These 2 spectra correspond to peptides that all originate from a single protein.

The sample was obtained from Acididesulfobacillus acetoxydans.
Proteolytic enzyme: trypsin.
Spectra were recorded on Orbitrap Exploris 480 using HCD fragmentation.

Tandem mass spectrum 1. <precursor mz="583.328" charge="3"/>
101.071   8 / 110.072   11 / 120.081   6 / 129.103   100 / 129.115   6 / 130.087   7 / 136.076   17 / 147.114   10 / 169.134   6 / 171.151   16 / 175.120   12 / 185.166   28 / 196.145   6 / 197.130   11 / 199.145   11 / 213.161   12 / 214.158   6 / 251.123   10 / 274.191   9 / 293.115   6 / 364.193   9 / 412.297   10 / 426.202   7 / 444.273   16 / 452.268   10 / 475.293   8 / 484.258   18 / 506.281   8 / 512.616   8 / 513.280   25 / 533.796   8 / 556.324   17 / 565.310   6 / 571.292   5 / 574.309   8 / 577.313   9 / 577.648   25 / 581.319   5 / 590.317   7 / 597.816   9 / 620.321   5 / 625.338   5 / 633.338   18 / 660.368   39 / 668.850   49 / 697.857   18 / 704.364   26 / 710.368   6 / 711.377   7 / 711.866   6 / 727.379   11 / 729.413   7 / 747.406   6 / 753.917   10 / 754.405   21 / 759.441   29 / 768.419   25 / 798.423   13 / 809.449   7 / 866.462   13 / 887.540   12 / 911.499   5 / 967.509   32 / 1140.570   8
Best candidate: IVKAPVNDLAHDLGSAK - confident
Matched peaks:
mz,ion
147.114,y1
475.293,y5
590.317,y6
727.379,y7
364.193,y7++
798.423,y8
911.499,y9
1140.570,y11
620.321,y12++
668.850,y13++
704.364,y14++
768.419,y15++
512.616,y15+++
213.161,b2
412.297,b4
129.103,y1-H2O
130.087,y1-NH3
809.449,y16-NH3++
185.166,a2
577.648,prec-NH3+++
426.202,internal PVND
110.072,Imm-H

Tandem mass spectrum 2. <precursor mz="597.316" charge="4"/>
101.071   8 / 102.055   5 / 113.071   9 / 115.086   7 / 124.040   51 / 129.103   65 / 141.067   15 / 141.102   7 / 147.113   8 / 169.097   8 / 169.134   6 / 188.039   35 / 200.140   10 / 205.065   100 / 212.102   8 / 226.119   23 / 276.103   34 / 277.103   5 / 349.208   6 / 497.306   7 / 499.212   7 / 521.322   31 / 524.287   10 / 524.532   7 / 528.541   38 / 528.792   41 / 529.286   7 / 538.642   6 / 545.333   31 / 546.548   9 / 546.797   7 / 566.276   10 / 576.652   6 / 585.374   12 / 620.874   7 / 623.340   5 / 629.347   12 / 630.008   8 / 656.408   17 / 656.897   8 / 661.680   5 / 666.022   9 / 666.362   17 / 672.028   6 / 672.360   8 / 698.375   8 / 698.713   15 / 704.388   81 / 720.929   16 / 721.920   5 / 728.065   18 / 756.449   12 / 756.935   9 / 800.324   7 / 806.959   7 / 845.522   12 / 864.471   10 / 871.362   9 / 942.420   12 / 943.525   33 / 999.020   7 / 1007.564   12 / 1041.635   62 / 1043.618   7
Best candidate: GM(ox)APQGTDTAEAAKPVTAKPVTTK - confident
Matched peaks:
mz,ion
147.113,y1
349.208,y3
545.333,y5
845.522,y8
1041.635,y10
521.322,y10++
585.374,y11++
620.874,y12++
656.408,y13++
720.929,y14++
756.449,y15++
806.959,y16++
864.471,y17++
576.652,y17+++
943.525,y19++
629.347,y19+++
1007.564,y20++
672.028,y20+++
704.388,y21+++
528.541,y21++++
728.065,y22+++
205.065,b2
276.103,b3
129.103,y1-H2O
999.020,y20-NH3++
141.067,b2-CH4SO
212.102,b3-CH4SO
141.102,internal AP-CO
169.097,internal AP
200.140,internal AK
226.119,internal PQ
101.071,Imm-Q
102.055,Imm-E
528.792,y21++++ isotope
672.360,y20+++ isotope

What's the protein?
Pyruvate ferredoxin/flavodoxin oxidoreductase protein (DEACI_0623, A0A8S0XV34).

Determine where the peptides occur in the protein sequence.
GMAPQGTDTAEAAKPVTAKPVTTK (10-33), IVKAPVNDLAHDLGSAK (138-154).

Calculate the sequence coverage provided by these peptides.
41 out of 208 residues (20%).